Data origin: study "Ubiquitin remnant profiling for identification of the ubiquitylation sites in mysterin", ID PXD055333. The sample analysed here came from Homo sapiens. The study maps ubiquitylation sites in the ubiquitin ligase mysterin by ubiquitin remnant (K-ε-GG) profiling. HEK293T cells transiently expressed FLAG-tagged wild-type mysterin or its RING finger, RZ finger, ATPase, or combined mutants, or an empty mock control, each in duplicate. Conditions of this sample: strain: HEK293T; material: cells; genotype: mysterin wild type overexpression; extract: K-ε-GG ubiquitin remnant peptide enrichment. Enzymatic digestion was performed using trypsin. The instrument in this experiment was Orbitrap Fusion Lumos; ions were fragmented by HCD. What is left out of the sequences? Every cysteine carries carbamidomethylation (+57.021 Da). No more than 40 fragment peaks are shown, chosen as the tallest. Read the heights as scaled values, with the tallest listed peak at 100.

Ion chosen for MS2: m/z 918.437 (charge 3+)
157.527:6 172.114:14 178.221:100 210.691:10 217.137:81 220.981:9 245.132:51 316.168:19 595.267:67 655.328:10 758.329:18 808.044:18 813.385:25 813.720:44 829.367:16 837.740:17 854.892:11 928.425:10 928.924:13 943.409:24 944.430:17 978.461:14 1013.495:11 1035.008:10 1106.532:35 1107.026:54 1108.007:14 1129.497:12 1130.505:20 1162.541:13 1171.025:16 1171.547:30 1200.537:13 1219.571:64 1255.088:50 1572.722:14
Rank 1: MIAPEGSLVFHEK(+114.04)AWNAYPYCR - firm
PTMs: a diglycine remnant of ubiquitin on K13
Chemical formula: C125H181N33O34S2
Theoretical neutral mass: 2752.2890 Da
Share of listed intensity explained: 67%
Bond coverage: 12 of 21
Protein match: Phosphatidylinositol transfer protein beta isoform (PITPNB, P48739)
Protein positions: 74-95
Protein's organism: Homo sapiens
Precursor neutral mass: 2752.289 Da
Order taken from the database: M1-I2, G6-V9, H11-K13, P19-R22
Explained peaks: a2 at 217.137, y4 at 595.267, y19²⁺ at 1219.571, y17²⁺ M+1 at 1107.026, b2 at 245.132, y20²⁺ at 1255.088, y19³⁺ M+1 at 813.720, y17²⁺ at 1106.532, y19³⁺ at 813.385, y7 at 943.409, b3 at 316.168, y5 at 758.329, y6 at 829.367, y18²⁺ at 1171.025, y13²⁺ M+1 at 928.924, y9 at 1200.537, y18-NH3²⁺ at 1162.541, y8 at 1129.497, y12²⁺ at 854.892, y13²⁺ at 928.425